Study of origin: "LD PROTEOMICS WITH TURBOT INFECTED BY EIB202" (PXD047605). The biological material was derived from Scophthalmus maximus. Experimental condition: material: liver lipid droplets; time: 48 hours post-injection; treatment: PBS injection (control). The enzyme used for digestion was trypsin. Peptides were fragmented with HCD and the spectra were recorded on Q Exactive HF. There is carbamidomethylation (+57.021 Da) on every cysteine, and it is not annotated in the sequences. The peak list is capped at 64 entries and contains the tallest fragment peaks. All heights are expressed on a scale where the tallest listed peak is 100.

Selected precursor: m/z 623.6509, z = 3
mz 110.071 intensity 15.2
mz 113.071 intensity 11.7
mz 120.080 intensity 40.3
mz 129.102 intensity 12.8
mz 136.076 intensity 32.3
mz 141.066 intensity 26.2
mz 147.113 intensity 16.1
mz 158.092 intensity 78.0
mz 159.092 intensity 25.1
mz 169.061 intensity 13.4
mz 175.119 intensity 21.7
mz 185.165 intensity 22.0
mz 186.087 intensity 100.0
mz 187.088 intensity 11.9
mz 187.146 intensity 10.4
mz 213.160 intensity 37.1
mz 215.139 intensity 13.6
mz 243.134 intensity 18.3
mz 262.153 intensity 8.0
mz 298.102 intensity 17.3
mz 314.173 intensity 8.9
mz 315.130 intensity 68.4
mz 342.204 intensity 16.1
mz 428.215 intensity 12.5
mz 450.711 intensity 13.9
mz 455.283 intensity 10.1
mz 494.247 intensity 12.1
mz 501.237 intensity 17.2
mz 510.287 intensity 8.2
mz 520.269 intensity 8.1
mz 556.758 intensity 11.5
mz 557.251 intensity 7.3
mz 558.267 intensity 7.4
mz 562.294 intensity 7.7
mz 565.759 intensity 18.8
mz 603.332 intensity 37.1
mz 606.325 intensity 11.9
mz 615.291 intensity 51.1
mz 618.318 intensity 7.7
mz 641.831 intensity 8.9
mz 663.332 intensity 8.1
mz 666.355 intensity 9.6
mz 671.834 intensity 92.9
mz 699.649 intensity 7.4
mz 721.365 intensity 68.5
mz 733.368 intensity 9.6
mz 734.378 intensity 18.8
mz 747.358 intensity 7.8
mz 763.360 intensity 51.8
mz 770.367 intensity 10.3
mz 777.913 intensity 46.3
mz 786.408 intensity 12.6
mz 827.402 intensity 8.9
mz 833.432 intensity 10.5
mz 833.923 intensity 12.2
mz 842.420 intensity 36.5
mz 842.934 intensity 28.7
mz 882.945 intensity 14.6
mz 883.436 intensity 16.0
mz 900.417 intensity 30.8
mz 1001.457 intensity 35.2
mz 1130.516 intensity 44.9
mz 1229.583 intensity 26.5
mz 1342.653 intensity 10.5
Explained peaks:
- 175.119: y1 +R
- 262.153: y2 +S
- 603.332: y5 +PML
- 763.360: y6 +C
- 900.417: y7 +H
- 450.711: y7²⁺
- 1001.457: y8 +T
- 501.237: y8²⁺
- 1130.516: y9 +E
- 565.759: y9²⁺
- 1229.583: y10 +V
- 615.291: y10²⁺
- 1342.653: y11 +L
- 671.834: y11²⁺
- 721.365: y12²⁺ +V
- 777.913: y13²⁺ +I
- 842.420: y14²⁺ +E
- 186.087: b2 +NA
- 315.130: b3 +E
- 428.215: b4 +I
- 556.758: y9-H2O²⁺
- 557.251: y9-NH3²⁺
- 663.332: y11-NH3²⁺
- 833.432: y14-H2O²⁺
- 833.923: y14-NH3²⁺
- 169.061: b2-NH3
- 298.102: b3-NH3
- 158.092: a2
- 185.165: internal IV-CO
- 213.160: internal IV
- 215.139: internal EI-CO
- 243.134: internal EI
- 314.173: internal AEI
- 342.204: internal EIV
- 110.071: imm(H)
- 187.088: b2 iso1
Peptide matches:
1. NAEIVLVETHCPMLSR	confident, 99%
Formula: C79H133N23O25S2 | Precursor mass error: +1.3 ppm | Explained intensity: 73% | Neutral mass: 1867.931 Da | Peptide ends: one end was not made by the enzyme | Order taken from the database: N1-A2, P12-L14